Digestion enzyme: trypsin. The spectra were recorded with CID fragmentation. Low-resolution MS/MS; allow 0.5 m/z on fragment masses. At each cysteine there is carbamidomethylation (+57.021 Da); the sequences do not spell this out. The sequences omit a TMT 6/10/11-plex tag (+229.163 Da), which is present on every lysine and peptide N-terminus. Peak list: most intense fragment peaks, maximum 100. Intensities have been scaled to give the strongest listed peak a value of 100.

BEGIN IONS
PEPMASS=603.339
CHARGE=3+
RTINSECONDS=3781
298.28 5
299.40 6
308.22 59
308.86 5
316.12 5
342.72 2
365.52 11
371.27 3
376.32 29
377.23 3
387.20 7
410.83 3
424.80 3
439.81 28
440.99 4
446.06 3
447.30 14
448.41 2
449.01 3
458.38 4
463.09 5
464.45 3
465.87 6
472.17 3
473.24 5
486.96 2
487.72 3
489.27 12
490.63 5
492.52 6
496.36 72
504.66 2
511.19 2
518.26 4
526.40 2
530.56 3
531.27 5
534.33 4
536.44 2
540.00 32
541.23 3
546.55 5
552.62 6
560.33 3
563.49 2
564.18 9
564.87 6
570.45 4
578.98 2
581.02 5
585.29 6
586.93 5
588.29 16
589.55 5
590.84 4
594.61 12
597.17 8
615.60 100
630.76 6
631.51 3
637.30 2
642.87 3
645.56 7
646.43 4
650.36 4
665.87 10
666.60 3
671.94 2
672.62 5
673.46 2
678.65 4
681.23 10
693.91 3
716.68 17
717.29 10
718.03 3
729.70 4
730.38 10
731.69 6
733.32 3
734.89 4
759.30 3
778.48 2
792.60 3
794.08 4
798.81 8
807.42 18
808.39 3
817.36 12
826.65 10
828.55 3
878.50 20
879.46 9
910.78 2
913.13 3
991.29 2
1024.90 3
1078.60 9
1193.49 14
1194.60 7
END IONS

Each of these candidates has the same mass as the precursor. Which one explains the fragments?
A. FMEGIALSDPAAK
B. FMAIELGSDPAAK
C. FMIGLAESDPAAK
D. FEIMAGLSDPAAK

A fits best.

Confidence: almost certain
Ions assigned: 308.22 [y(4) 2+] | 376.32 [y(1)] | 439.81 [b(6) 2+] | 447.30 [y(2)] | 448.41 [y(2) isotope] | 496.36 [b(7) 2+] | 518.26 [y(3)] | 540.00 [b(8) 2+] | 588.29 [b(9)-H2O 2+] | 615.60 [y(4)] | 637.30 [b(3)] | 681.23 [b(11) 2+] | 717.29 [b(12) 2+] | 730.38 [y(5)] | 807.42 [b(5)] | 808.39 [b(5) isotope] | 817.36 [y(6)] | 878.50 [b(6)] | 879.46 [b(6) isotope] | 1078.60 [b(8)] | 1193.49 [b(9)] | 1194.60 [b(9) isotope]